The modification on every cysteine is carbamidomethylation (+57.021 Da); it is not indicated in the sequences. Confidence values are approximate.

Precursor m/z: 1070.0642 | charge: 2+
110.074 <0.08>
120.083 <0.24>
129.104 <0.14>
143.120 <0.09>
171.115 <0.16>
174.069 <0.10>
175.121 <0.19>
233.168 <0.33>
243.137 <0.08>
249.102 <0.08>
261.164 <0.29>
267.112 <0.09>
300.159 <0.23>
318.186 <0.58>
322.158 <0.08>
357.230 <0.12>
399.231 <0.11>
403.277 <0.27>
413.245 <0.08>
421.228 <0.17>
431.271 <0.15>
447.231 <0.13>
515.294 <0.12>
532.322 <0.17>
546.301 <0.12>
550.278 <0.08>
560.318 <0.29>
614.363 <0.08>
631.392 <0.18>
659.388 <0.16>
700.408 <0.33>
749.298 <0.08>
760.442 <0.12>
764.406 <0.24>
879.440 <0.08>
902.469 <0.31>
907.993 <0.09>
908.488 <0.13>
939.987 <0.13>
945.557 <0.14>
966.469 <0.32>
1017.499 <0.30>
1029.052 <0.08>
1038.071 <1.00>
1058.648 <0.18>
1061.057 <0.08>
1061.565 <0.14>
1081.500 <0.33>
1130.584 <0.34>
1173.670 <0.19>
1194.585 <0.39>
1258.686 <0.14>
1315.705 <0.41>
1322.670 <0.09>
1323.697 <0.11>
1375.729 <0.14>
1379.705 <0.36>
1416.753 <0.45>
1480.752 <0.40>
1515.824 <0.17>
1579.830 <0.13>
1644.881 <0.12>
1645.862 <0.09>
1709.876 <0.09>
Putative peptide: FLGLEVTGKLDSDTLEVM(ox)R - 0.99
PTMs: oxidation on M18 | Elemental formula: C93H155N23O32S | Error: +9.8 ppm | Bond coverage: 16 of 18 | Protein: Stromelysin-1 (MMP3, P08254) | Residues: 70-88 | Protein's organism: Homo sapiens | Observed mass: 2138.114 Da
Fragment matches:
110.074 <0.08> = unknown
120.083 <0.24> = Imm-F
129.104 <0.14> = unknown
143.120 <0.09> = internal LG-CO
171.115 <0.16> = internal LG
174.069 <0.10> = unknown
175.121 <0.19> = y1
233.168 <0.33> = a2
243.137 <0.08> = internal LE
249.102 <0.08> = unknown
261.164 <0.29> = b2
267.112 <0.09> = unknown
300.159 <0.23> = internal GLE
318.186 <0.58> = b3
322.158 <0.08> = y2
357.230 <0.12> = y3-CH4SO
399.231 <0.11> = internal GLEV
403.277 <0.27> = a4
413.245 <0.08> = internal LGLE
421.228 <0.17> = y3
431.271 <0.15> = b4
447.231 <0.13> = unknown
515.294 <0.12> = unknown
532.322 <0.17> = a5
546.301 <0.12> = unknown
550.278 <0.08> = y4
560.318 <0.29> = b5
614.363 <0.08> = unknown
631.392 <0.18> = a6
659.388 <0.16> = b6
700.408 <0.33> = y6-CH4SO
749.298 <0.08> = unknown
760.442 <0.12> = b7
764.406 <0.24> = y6
879.440 <0.08> = y7
902.469 <0.31> = y16-H2O++
907.993 <0.09> = y17-CH4SO++
908.488 <0.13> = y17-CH4SO++ 13C
939.987 <0.13> = y17++
945.557 <0.14> = b9
966.469 <0.32> = y8
1017.499 <0.30> = y9-CH4SO
1029.052 <0.08> = unknown
1038.071 <1.00> = precursor-CH4SO++
1058.648 <0.18> = b10
1061.057 <0.08> = precursor-H2O++
1061.565 <0.14> = precursor-NH3++
1081.500 <0.33> = y9
1130.584 <0.34> = y10-CH4SO
1173.670 <0.19> = b11
1194.585 <0.39> = y10
1258.686 <0.14> = y11-CH4SO
1315.705 <0.41> = y12-CH4SO
1322.670 <0.09> = y11
1323.697 <0.11> = unknown
1375.729 <0.14> = b13
1379.705 <0.36> = y12
1416.753 <0.45> = y13-CH4SO
1480.752 <0.40> = y13
1515.824 <0.17> = y14-CH4SO
1579.830 <0.13> = y14
1644.881 <0.12> = unknown
1645.862 <0.09> = unknown
1709.876 <0.09> = unknown

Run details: Source organism: Homo sapiens. Proteolysis was carried out with trypsin. Fragmentation was carried out by HCD.